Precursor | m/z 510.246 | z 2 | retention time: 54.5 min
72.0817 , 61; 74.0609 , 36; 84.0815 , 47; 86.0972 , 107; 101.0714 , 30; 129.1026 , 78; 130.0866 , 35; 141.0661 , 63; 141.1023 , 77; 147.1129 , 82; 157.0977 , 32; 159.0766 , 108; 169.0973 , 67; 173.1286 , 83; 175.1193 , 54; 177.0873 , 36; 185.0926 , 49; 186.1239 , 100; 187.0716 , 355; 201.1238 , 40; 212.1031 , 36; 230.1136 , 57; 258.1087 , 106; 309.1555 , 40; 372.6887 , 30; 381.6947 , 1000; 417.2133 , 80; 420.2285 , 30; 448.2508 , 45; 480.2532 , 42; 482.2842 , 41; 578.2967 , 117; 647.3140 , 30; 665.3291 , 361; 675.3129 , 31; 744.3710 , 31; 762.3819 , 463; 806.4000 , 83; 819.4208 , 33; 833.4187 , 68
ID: ADAPSGTC[Carbamidomethyl]IK (very high, 99%)
Modifications: carbamidomethylation on C8 | Formula: C41H70N12O16S | Calculated mass: 1018.4753 Da | Residues whose order the peaks leave open: A1-D2, G6-T7, C8-I9
Labelled peaks: 74.0609 [imm(T)], 84.0815 [imm(K-NH3)], 86.0972 [imm(L/I)], 129.1026 [y1-H2O], 130.0866 [y1-NH3], 141.1023 [AP-CO internal], 147.1129 [y1], 157.0977 [PS-CO internal], 159.0766 [a2], 169.0973 [AP internal], 185.0926 [PS internal], 187.0716 [b2], 230.1136 [a3], 258.1087 [b3], 372.6887 [y7-H2O^2], 381.6947 [y7^2], 417.2133 [y8^2], 420.2285 [y3], 578.2967 [y5], 647.3140 [y6-H2O], 665.3291 [y6], 744.3710 [y7-H2O], 762.3819 [y7], 833.4187 [y8]

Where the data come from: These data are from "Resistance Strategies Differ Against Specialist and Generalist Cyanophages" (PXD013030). The sample: organism: Synechococcus; treatment: cyanophage infection. Digestion: trypsin. MS/MS on Q Exactive, fragmentation by HCD.